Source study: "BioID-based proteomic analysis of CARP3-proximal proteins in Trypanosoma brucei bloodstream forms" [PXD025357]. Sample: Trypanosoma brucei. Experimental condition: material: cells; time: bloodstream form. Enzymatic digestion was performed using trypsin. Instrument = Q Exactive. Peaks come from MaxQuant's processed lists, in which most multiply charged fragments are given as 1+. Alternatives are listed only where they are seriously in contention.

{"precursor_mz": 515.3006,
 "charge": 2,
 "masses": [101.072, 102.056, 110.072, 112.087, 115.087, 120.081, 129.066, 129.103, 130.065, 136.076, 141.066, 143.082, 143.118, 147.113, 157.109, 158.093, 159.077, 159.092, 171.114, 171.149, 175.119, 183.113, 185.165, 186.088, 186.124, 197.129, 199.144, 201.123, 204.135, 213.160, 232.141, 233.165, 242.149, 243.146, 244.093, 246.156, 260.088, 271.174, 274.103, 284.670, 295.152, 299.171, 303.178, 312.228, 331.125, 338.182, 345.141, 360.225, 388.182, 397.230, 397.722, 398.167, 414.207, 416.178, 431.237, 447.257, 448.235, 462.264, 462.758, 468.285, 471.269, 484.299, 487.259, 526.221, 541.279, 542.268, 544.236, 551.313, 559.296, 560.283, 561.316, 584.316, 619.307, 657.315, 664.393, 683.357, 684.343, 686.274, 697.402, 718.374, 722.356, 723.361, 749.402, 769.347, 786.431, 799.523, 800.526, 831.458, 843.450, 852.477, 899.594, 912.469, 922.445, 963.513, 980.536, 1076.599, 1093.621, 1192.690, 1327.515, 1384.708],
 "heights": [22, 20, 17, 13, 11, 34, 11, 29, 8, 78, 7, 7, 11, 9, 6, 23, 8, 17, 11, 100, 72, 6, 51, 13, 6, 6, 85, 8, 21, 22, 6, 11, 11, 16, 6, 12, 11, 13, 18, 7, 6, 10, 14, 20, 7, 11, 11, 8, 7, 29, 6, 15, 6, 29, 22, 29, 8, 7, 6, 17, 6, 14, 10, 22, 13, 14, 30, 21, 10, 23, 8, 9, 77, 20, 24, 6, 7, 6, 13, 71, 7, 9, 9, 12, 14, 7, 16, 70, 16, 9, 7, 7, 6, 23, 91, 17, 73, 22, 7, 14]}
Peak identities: 129.103 y1-18, 147.113 y1, 171.149 a2, 186.124 y2-18, 199.144 b2, 204.135 y2, 260.088 int(GDS), 312.228 b3, 360.225 y4, 447.257 y5, 619.307 y7, 718.374 y8, 831.458 y9
Top hit: VVIVGDSGVGK (prob. 99%)
Modifications: none
Calculated monoisotopic mass: 1028.5866 Da
Precursor mass error: +0.0 ppm
Observed mass: 1028.587 Da
Residues whose order the peaks leave open: G5-D6, G8-V9